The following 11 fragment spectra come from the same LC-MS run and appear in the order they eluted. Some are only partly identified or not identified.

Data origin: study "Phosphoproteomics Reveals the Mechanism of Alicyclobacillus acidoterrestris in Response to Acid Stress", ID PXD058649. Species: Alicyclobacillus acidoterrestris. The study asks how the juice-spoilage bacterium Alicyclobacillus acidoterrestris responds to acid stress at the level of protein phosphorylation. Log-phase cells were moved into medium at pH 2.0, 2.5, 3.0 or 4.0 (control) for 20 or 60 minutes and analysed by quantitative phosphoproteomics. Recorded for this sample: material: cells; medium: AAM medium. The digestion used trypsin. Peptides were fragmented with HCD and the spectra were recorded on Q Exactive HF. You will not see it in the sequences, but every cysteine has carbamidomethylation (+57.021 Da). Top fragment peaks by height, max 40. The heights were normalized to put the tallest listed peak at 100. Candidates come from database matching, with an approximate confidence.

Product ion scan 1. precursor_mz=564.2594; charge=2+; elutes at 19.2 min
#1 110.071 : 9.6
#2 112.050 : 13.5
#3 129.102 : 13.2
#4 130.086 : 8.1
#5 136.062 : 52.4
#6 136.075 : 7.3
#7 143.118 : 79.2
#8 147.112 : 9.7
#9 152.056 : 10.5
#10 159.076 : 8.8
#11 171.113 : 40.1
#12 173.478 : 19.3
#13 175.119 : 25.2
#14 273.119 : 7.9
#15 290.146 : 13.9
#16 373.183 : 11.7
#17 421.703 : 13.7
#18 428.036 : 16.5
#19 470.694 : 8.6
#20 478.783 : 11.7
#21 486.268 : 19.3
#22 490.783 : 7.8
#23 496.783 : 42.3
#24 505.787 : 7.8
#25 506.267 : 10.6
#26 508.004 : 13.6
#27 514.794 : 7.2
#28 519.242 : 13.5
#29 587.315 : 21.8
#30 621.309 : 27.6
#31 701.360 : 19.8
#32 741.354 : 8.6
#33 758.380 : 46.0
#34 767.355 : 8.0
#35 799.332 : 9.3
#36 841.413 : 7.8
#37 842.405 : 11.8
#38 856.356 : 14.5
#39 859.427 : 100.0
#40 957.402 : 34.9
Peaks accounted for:
y1 +R: 175.119
y2 +D: 290.146
y6: 799.332
y7 +G: 856.356
y8 +T: 957.402
b2 +AV: 171.113
y2-NH3: 273.119
y3-H3PO4: 373.183
y4-H3PO4: 486.268
y5-H3PO4: 587.315
y6-H3PO4: 701.360
y7-H3PO4: 758.380
y8-H3PO4: 859.427
y8-NH3(2+): 470.694
a2: 143.118
int TG: 159.076
Peptide call: AVTGNTIT[Phospho]DR - 98%
Chemical formula: C42H75N14O20P
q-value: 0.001
Measured neutral mass: 1126.504 Da

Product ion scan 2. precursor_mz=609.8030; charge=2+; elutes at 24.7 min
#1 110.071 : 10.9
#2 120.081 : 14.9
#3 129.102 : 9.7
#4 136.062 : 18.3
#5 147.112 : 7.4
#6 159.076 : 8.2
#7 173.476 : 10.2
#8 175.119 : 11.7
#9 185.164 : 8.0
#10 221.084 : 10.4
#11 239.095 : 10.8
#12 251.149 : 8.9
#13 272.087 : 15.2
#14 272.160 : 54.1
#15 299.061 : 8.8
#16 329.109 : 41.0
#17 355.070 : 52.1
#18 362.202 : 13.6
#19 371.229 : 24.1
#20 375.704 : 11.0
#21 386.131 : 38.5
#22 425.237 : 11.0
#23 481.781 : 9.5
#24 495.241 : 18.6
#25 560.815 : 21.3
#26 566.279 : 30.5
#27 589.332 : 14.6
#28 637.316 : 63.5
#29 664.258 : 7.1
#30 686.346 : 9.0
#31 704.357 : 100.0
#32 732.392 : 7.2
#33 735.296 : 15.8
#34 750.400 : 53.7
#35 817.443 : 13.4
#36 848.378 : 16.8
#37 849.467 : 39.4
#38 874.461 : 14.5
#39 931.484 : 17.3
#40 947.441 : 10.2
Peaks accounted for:
y1 +R: 175.119
y6: 664.258
y7 +A: 735.296
y8 +L: 848.378
y9 +V: 947.441
y11(2+) +AI: 566.279
b2 +SA: 159.076
b3 +I: 272.160
b4 +V: 371.229
y5-H3PO4: 495.241
y7-H3PO4: 637.316
y8-H3PO4: 750.400
y8-H3PO4(2+): 375.704
y9-H3PO4: 849.467
y9-H3PO4(2+): 425.237
y10-H3PO4(2+): 481.781
precursor-H3PO4(2+): 560.815
imm(H): 110.071
Peptide call: SAIVLAAGHGS[Phospho]R - 99%
Chemical formula: C48H84N17O18P
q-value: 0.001
Measured neutral mass: 1217.591 Da

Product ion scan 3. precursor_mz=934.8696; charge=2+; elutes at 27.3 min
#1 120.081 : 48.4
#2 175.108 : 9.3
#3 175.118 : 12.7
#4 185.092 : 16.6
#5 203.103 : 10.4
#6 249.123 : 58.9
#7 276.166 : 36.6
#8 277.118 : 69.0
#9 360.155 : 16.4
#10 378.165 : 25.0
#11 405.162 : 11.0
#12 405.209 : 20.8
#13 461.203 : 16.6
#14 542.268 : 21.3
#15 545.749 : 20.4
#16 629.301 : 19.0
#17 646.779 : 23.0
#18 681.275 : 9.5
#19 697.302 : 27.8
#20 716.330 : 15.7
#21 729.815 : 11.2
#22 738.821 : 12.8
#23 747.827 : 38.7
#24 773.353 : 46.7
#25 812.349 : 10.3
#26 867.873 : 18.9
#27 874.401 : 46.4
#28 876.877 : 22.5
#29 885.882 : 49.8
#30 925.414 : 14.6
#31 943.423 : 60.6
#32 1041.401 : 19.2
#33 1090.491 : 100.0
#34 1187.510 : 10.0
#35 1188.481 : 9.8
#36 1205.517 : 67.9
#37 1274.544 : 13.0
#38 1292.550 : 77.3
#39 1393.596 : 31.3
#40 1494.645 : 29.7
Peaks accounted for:
y1 +R: 175.118
y2 +T: 276.166
y3 +E: 405.209
y4 +H: 542.268
y5 +S: 629.301
y6 +S: 716.330
y7 +G: 773.353
y8 +T: 874.401
y9 +S[Phospho]: 1041.401
b2 +FE: 277.118
b3 +T: 378.165
b6 +TSD: 681.275
y9-H3PO4: 943.423
y10-H3PO4: 1090.491
y10-H3PO4(2+): 545.749
y11-H3PO4: 1205.517
y12-H3PO4: 1292.550
y12-H3PO4(2+): 646.779
y13-H3PO4: 1393.596
y13-H3PO4(2+): 697.302
y14-H3PO4: 1494.645
y14-H3PO4(2+): 747.827
y15-H3PO4(2+): 812.349
b3-H2O: 360.155
b4-H2O: 461.203
a2: 249.123
precursor-H3PO4(2+): 885.882
int TT-CO: 175.108
int TT-H2O: 185.092
int TT: 203.103
int TTSD: 405.162
imm(F): 120.081
Peptide call: FETTSDFS[Phospho]TGSSHETR - 95%
Chemical formula: C74H110N21O34P
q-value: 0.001
Measured neutral mass: 1867.725 Da

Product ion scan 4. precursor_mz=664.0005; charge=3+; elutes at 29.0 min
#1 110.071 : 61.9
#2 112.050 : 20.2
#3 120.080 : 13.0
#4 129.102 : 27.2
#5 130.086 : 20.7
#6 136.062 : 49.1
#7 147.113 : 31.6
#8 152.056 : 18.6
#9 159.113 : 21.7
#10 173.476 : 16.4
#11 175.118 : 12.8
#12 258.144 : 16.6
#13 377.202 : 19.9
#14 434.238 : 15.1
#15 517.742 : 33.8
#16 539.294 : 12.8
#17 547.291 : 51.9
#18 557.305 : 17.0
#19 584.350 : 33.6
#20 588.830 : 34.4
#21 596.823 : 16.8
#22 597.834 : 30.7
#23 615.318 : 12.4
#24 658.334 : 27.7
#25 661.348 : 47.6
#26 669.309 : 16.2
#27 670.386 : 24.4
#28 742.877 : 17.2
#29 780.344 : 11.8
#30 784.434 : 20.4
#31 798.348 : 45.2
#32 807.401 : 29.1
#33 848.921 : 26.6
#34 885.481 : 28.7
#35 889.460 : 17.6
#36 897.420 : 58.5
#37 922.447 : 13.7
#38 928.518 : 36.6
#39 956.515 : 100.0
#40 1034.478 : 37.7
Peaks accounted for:
y1 +K: 147.113
y3 +TE: 377.202
y5 +YE: 669.309
y6 +E: 798.348
y7 +V: 897.420
y8 +H: 1034.478
y8(2+): 517.742
b5: 557.305
b6 +I: 670.386
b7 +N: 784.434
b8 +T: 885.481
b9 +A: 956.515
b10(2+) +H: 547.291
b11(2+) +V: 596.823
b12(2+) +E: 661.348
b13(2+) +Y: 742.877
b14(2+) +E: 807.401
b16(2+) +TE: 922.447
y1-H2O: 129.102
y1-NH3: 130.086
y2-H2O: 258.144
y6-H2O: 780.344
b5-H2O: 539.294
b8-H2O(2+): 434.238
b15-H2O(2+): 848.921
a9: 928.518
precursor-NH3(3+): 658.334
imm(H): 110.071
Peptide call: ERGITINTAHVEYETEK - 99%
Chemical formula: C85H136N24O31
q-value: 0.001
Measured neutral mass: 1988.980 Da

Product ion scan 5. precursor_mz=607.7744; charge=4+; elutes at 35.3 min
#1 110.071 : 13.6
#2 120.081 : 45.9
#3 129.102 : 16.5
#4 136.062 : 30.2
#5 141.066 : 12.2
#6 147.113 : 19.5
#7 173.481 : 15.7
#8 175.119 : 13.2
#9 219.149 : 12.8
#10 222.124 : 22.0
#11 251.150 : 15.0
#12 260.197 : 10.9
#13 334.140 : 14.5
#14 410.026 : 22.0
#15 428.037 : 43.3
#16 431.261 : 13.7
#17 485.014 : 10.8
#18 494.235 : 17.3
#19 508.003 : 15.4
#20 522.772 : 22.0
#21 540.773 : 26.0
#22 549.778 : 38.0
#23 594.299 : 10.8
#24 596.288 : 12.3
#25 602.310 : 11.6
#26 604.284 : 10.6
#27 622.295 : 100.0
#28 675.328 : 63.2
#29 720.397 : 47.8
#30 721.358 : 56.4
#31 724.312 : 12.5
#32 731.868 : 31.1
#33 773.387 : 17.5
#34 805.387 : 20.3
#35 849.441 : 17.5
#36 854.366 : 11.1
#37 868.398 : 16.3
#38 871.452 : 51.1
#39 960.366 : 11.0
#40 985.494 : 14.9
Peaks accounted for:
y1 +K: 147.113
y2 +I: 260.197
y4 +NG: 431.261
y6 +ED: 675.328
y8 +PV: 871.452
y9 +N: 985.494
y13(2+): 724.312
y15(2+) +M[Oxidation]I: 854.366
b2 +HL: 251.150
b5 +GAD: 494.235
b7 +AG: 622.295
b8 +V: 721.358
b9 +M[Oxidation]: 868.398
y1-H2O: 129.102
y11-H3PO4(2+): 596.288
y14-H3PO4(2+): 731.868
y15-H3PO4(2+): 805.387
b7-H2O: 604.284
a7: 594.299
imm(H): 110.071
Peptide call: HLGADAGVM[Oxidation]ISAS[Phospho]HNPVEDNGIK - 65% / HLGADAGVM[Oxidation]IS[Phospho]ASHNPVEDNGIK - 25%
Measured neutral mass: 2427.068 Da

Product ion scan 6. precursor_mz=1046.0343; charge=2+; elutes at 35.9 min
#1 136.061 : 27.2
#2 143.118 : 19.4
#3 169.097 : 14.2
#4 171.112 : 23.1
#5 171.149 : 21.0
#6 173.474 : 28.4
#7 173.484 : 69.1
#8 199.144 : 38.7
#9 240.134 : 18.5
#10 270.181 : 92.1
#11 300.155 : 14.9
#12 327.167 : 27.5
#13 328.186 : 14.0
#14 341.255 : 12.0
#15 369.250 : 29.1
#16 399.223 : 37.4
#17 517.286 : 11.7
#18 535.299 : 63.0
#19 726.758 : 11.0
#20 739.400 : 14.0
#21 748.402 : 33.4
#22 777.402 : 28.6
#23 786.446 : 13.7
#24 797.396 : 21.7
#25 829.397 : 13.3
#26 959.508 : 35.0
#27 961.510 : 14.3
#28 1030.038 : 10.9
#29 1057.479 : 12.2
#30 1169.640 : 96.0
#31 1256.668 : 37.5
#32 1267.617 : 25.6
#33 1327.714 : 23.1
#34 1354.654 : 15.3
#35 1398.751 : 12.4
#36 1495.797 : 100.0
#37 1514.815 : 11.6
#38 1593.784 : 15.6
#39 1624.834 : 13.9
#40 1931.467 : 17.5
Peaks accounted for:
y5: 535.299
y8 +GGQ: 777.402
y10 +LS[Phospho]: 1057.479
y12 +PI: 1267.617
y13 +S: 1354.654
y16 +PAA: 1593.784
y16(2+): 797.396
b2 +VV: 199.144
b3 +A: 270.181
b4 +V: 369.250
y10-H3PO4: 959.508
y12-H3PO4: 1169.640
y13-H3PO4: 1256.668
y14-H3PO4: 1327.714
y15-H3PO4: 1398.751
y16-H3PO4: 1495.797
y16-H3PO4(2+): 748.402
y17-H3PO4: 1624.834
a2: 171.149
a4: 341.255
int VA-CO: 143.118
int PA: 169.097
int VA: 171.112
int PAA: 240.134
int AVE: 300.155
int PAAS: 327.167
int VAVE: 399.223
Peptide call: VVAVEPAASPILS[Phospho]GGQPGPHK - 99%
Chemical formula: C90H148N25O30P
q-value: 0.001
Measured neutral mass: 2090.054 Da

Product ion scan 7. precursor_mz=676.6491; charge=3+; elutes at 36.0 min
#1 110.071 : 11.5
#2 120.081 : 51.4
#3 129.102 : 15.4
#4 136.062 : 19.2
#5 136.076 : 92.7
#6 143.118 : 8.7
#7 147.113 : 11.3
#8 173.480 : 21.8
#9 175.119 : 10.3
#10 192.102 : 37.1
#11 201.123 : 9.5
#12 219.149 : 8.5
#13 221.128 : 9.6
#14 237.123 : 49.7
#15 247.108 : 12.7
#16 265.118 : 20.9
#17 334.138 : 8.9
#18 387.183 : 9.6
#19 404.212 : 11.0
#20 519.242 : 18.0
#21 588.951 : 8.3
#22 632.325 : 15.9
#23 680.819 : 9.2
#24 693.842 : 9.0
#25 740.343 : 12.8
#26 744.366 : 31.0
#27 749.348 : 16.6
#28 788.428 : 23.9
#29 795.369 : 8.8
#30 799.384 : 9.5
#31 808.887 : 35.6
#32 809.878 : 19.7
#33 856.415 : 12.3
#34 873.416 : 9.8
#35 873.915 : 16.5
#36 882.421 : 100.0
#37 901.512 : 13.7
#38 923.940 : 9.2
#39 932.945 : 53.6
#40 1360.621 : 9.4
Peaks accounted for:
y1 +K: 147.113
y3 +QE: 404.212
y4 +D: 519.242
y5 +L: 632.325
y7 +SH: 856.415
y11(2+): 693.842
y12(2+) +T: 744.366
y13(2+) +E: 808.887
y14(2+) +F: 882.421
y15(2+) +T: 932.945
b2 +YT: 265.118
y1-H2O: 129.102
y3-NH3: 387.183
y14-H2O(2+): 873.416
y14-NH3(2+): 873.915
y15-H2O(2+): 923.940
b2-H2O: 247.108
a2: 237.123
imm(H): 110.071
imm(F): 120.081
imm(Y): 136.076
Peptide call: YTFETSRWTSHLDQEK - 90%
Chemical formula: C90H130N24O30
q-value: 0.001
Measured neutral mass: 2026.925 Da

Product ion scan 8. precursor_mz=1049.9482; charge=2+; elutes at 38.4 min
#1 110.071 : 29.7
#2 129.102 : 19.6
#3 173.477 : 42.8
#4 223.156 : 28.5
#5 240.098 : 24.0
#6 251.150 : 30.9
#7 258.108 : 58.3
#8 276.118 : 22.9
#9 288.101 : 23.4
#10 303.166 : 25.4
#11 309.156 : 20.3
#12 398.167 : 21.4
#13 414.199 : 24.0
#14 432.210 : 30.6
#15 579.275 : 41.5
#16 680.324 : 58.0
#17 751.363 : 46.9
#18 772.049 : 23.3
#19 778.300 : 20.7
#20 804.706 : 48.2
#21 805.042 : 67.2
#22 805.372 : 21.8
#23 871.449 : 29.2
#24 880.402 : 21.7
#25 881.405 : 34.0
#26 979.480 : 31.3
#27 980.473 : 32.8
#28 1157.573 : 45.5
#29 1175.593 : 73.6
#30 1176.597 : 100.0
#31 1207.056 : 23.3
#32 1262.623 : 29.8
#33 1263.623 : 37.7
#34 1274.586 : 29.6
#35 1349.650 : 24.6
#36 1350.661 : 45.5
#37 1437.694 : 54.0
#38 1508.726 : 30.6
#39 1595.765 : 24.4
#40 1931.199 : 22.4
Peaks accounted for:
y6: 778.300
b3 +TSS: 276.118
y3-H3PO4: 303.166
y4-H3PO4: 432.210
y5-H3PO4: 579.275
y6-H3PO4: 680.324
y7-H3PO4: 751.363
y8-H3PO4: 880.402
y9-H3PO4: 979.480
y11-H3PO4: 1175.593
y12-H3PO4: 1262.623
y13-H3PO4: 1349.650
b3-H2O: 258.108
y11-H3PO4 13C: 1176.597
y12-H3PO4 13C: 1263.623
Peptide call: TSSMSASSSPVVEATFESKS[Phospho] - 60% / TSSMSASSSPVVEATFES[Phospho]KS - 35%
Measured neutral mass: 2097.882 Da

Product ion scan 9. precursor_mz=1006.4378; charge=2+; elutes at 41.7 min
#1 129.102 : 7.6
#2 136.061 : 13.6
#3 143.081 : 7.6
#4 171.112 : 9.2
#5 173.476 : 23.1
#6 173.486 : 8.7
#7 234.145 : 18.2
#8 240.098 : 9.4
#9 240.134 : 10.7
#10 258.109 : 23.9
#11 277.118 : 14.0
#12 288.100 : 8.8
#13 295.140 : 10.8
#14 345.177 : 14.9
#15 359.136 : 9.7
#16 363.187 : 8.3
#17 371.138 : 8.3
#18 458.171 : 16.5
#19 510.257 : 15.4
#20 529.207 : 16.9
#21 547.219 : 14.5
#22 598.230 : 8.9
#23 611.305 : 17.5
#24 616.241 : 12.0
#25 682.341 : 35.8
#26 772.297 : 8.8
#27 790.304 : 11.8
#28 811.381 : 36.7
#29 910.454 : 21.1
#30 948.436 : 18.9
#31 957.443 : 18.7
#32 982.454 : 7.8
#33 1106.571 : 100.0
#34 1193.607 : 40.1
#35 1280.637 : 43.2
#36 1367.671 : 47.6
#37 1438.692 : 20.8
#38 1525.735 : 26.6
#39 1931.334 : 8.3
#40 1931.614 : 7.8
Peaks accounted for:
y2 +SK: 234.145
y3 +E: 363.187
y4 +F: 510.257
y5 +T: 611.305
y6 +A: 682.341
y7 +E: 811.381
y8 +V: 910.454
y10 +PV: 1106.571
y11 +S: 1193.607
y12 +S: 1280.637
y13 +S: 1367.671
y14 +A: 1438.692
y15 +S: 1525.735
y1-H2O: 129.102
y3-H2O: 345.177
b3-H3PO4: 258.109
b6-H3PO4: 547.219
precursor-H3PO4(2+): 957.443
int FE: 277.118
Peptide call: TS[Phospho]SMSASSSPVVEATFESK - 45% / TSS[Phospho]MSASSSPVVEATFESK - 30% / T[Phospho]SSMSASSSPVVEATFESK - 10%
Measured neutral mass: 2010.861 Da

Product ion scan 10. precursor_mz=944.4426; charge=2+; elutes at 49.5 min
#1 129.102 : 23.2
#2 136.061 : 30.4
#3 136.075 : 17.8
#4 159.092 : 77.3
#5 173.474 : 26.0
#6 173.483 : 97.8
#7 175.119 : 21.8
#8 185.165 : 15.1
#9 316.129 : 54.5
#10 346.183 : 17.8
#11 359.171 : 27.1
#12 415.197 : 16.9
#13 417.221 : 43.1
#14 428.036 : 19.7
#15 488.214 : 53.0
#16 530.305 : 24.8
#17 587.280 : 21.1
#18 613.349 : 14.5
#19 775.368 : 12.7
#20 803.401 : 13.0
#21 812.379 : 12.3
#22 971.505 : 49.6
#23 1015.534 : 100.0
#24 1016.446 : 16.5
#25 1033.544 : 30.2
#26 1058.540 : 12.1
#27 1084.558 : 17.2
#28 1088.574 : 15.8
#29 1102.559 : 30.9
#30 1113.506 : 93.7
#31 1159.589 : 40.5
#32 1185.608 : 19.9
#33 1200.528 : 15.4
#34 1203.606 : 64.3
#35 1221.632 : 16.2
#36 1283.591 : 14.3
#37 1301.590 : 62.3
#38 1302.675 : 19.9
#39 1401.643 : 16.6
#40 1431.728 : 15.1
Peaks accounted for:
y1 +R: 175.119
y4 +GGG: 346.183
y5 +A: 417.221
y6 +I: 530.305
y10: 1016.446
y11 +P: 1113.506
y12 +S: 1200.528
y13 +T: 1301.590
b3 +TAW: 359.171
b4 +E: 488.214
b5 +V: 587.280
b7 +TS: 775.368
y7-H3PO4: 613.349
y11-H3PO4: 1015.534
y12-H3PO4: 1102.559
y13-H3PO4: 1203.606
y13-H2O: 1283.591
y14-H3PO4: 1302.675
y15-H3PO4: 1431.728
int WE: 316.129
int WEV: 415.197
imm(W): 159.092
Peptide call: TAWEVTSPGFTT[Phospho]IAGGGR - 60% / TAWEVTSPGFT[Phospho]TIAGGGR - 30%
Measured neutral mass: 1886.871 Da

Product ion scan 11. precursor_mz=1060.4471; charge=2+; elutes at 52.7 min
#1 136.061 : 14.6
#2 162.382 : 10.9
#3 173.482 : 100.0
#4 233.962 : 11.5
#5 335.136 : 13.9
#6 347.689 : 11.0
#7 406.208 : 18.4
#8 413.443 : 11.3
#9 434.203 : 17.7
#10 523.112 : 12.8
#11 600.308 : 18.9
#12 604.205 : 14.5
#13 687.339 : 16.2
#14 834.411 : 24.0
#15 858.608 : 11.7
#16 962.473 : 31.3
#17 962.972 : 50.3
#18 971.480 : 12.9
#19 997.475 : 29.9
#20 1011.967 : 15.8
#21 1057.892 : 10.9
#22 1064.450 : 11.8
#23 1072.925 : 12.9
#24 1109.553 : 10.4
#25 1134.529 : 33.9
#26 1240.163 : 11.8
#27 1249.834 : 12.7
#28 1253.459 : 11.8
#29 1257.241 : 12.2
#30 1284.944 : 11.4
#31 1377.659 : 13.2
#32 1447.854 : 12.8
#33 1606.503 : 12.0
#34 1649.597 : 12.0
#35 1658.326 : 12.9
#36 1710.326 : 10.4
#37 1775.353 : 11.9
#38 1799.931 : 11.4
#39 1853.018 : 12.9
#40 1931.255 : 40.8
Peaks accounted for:
y5: 600.308
y6 +S: 687.339
y7 +F: 834.411
y8 +Y: 997.475
y9 +H: 1134.529
y12 +GSV: 1377.659
Peptide call: [Gln->pyro-Glu]-QAT[Phospho]S[Phospho]VLGSVHYFSPEQAR - 85%
Chemical formula: C87H132N24O34P2
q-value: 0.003
Measured neutral mass: 2118.880 Da